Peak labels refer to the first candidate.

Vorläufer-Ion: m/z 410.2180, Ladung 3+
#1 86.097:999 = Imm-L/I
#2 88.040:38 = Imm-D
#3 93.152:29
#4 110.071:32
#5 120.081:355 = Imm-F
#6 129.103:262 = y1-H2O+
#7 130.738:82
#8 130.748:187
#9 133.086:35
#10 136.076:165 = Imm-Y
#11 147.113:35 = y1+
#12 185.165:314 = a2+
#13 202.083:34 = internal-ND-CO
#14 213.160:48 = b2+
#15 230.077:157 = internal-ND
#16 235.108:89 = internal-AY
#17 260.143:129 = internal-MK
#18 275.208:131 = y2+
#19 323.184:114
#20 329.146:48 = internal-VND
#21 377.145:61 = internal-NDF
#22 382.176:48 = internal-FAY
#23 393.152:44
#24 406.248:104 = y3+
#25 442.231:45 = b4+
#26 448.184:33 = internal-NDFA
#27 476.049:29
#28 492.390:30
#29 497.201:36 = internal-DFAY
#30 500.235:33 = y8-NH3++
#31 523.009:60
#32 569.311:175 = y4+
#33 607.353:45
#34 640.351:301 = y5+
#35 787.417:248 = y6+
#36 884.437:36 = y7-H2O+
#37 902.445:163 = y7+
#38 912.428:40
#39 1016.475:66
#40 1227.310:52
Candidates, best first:
1. IVNDFAYMKK (confidence 99%)
Mods: none; Elemental formula: C57H89N13O15S; Monoisotopic mass: 1227.6322 Da; Precursor mass error: -0.0 ppm; Matched intensity: 83%; Bond coverage: 8 of 9; Source protein: Transmembrane emp24 domain-containing protein 10 (TMED10, P49755); Protein positions: 161-170; Protein's organism: Homo sapiens; Residues the ladder does not order: I1-V2

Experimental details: The sample originates from Homo sapiens. Measurement was carried out with no protease digestion. The experiment used orbitrap as its mass spectrometer.